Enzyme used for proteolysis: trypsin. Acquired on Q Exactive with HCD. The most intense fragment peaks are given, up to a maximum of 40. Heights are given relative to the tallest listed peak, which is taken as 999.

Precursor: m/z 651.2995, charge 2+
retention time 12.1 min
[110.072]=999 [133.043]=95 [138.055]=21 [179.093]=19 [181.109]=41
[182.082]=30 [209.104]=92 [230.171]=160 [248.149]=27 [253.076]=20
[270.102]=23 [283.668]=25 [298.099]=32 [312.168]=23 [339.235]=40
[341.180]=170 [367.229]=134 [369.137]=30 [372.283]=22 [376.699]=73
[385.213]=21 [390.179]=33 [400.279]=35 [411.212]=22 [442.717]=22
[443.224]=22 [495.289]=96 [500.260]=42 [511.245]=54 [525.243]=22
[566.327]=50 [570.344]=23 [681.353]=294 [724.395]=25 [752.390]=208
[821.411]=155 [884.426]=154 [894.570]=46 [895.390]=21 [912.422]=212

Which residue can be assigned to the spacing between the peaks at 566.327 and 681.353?
gap=115.026; residue=aspartate (D); residue mass=115.027

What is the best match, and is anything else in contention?
(+229.16)-HQADAC(+57.02)HAY
Estimated confidence: 0.99
Other possibilities: n/a

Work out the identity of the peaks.
110.072 → Imm-H
681.353 → b(4)
912.422 → b(6)
752.390 → b(5)
341.180 → b(4)(2+)
230.171 → tag ion
884.426 → a(6)
367.229 → b(1)
495.289 → b(2)
133.043 → Imm-C(cam)
209.104 → internal-HA
376.699 → b(5)(2+)
566.327 → b(3)
181.109 → internal-HA-CO
339.235 → a(1)
390.179 → y(3)
298.099 → internal-C(+57.02)H
369.137 → internal-AC(+57.02)H
182.082 → y(1)
724.395 → a(5)
270.102 → internal-C(+57.02)H-CO
525.243 → b(7)(2+)
895.390 → b(6)-NH3

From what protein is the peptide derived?
Legumain (LGMN, Q99538), residues 45 to 53.